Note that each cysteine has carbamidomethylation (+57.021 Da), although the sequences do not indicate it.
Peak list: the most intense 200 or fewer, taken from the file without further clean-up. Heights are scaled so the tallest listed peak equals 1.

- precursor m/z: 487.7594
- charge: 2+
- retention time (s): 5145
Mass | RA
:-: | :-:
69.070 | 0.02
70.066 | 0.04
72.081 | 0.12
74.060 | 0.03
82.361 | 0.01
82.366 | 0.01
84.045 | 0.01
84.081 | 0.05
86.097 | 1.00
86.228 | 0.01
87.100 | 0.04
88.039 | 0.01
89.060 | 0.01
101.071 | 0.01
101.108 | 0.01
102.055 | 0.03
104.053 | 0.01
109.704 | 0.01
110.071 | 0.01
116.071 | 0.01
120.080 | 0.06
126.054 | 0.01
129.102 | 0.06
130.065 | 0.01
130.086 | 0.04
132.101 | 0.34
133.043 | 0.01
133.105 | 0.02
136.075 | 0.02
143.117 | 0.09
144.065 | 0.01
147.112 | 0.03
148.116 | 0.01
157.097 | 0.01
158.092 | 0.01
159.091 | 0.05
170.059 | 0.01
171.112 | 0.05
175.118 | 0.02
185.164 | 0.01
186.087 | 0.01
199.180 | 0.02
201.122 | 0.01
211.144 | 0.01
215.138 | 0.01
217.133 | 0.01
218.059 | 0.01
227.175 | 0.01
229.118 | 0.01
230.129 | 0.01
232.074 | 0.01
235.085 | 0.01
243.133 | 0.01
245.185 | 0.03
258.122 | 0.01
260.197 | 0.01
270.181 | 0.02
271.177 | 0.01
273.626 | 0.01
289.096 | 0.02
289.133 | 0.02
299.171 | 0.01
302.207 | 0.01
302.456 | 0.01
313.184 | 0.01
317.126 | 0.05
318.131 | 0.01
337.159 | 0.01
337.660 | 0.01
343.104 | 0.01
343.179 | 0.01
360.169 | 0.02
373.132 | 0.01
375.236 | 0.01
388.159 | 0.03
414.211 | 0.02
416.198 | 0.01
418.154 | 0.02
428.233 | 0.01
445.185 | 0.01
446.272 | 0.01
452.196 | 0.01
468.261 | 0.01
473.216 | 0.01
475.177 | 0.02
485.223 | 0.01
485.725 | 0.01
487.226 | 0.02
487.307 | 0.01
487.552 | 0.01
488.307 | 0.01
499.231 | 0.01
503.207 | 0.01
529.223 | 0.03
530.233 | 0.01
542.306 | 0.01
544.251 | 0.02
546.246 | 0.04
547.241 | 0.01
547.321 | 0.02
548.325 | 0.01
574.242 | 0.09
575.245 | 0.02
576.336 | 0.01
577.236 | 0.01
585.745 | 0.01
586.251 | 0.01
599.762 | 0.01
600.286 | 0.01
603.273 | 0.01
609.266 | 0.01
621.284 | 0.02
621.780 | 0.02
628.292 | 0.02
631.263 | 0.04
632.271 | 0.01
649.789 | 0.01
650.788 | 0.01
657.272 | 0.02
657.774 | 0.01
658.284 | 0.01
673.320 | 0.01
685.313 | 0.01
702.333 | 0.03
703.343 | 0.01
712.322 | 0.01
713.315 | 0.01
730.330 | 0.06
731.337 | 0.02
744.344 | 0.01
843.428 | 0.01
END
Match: WACGVVGIL
How sure: 99%
Could also be: none found
Calculated monoisotopic mass: 973.5055 Da
Precursor mass error: -1.3 ppm
Explained intensity: 67%
Bonds covered: 7 of 8
Protein: Superoxide dismutase [Cu-Zn] (100113681, A0A7M7IU96)
Location: 168-176
Taxon: Nasonia vitripennis
Order taken from the database: W1-A2
Ions assigned: 72.081 imm V, 86.097 imm L/I, 87.100 imm L/I iso1, 129.102 int GV-CO, 132.101 y1, 133.043 imm C(cam), 133.105 y1 iso1, 143.117 int GI-CO, 157.097 int GV, 159.091 imm W, 171.112 int GI, 218.059 int CG, 227.175 y2-H2O, 230.129 a2, 232.074 int AC, 245.185 y2, 258.122 b2, 270.181 int VGI, 289.096 int ACG, 302.207 y3, 313.184 int GVVG, 317.126 int CGV, 318.131 int CGV iso1, 416.198 int CGVV, 418.154 b3, 475.177 b4, 546.246 a5, 574.242 b5, 575.245 b5 iso1, 673.320 b6, 702.333 a7, 703.343 a7 iso1, 712.322 b7-H2O, 730.330 b7, 731.337 b7 iso1, 843.428 b8

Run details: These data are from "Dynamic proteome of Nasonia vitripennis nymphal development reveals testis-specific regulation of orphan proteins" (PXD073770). Sample species: Nasonia vitripennis. Digestion enzyme: trypsin. Instrument for these spectra: Q Exactive HF.